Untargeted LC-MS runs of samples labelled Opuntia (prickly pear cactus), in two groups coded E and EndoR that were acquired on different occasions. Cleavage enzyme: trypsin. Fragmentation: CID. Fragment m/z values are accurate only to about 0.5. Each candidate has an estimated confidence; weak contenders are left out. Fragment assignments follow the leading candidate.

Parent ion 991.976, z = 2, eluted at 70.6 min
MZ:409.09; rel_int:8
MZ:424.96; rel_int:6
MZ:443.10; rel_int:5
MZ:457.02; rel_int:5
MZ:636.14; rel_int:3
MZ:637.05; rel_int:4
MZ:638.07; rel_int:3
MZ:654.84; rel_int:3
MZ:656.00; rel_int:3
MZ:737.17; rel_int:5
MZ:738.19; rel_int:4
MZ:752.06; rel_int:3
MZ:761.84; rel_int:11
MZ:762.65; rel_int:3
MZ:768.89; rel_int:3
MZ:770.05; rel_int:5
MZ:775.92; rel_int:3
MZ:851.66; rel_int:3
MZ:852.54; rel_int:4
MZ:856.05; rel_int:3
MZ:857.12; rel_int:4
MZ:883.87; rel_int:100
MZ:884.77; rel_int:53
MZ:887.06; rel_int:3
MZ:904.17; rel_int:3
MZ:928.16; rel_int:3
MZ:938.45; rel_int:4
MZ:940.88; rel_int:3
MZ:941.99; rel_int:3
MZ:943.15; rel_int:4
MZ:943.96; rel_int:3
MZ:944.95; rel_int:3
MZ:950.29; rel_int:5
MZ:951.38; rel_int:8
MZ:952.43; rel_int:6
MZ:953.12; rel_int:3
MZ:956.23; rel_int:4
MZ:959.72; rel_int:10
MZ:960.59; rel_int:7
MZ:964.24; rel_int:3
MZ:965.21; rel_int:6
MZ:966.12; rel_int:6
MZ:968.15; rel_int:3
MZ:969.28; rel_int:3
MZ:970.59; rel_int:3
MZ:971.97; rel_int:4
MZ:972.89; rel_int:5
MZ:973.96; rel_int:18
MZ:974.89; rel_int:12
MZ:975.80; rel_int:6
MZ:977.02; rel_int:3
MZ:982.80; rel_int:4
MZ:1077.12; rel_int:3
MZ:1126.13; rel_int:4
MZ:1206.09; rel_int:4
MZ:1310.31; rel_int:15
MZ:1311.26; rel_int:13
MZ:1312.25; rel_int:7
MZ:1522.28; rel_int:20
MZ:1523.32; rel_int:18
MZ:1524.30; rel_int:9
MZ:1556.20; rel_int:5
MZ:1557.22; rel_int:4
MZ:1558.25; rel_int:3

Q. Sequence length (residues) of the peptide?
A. Length: 17 residues.

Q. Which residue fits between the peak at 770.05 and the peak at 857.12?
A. The residue mass of serine (S) is 87.03, which matches the gap of 87.07.

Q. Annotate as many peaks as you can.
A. y3 +YVK = 409.09 | y5 +NI = 636.14 | y6 +T = 737.17 | y11 = 1310.31 | y13 +PD = 1522.28 | y13²⁺ = 761.84 | y15²⁺ +PM(ox) = 883.87 | b7 = 770.05 | b8 +S = 857.12 | b4-H2O = 443.10 | b7-H2O = 752.06 | b9-H2O = 968.15 | precursor-H2O²⁺ = 982.80 | y11 iso1 = 1311.26 | y13 iso1 = 1523.32

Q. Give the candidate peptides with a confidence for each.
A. ESPM(ox)PDPSELFTNIYVK
Assignment confidence: 99%
Other possibilities: none

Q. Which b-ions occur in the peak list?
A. b7 and b8.

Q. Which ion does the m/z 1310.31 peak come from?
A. That's y11 at m/z 1310.31, in other words the last 11 residues (PSELFTNIYVK), charge 1+.

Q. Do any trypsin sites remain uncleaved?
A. None present.

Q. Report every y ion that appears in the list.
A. y3, y5, y6, y11, y13 and y15.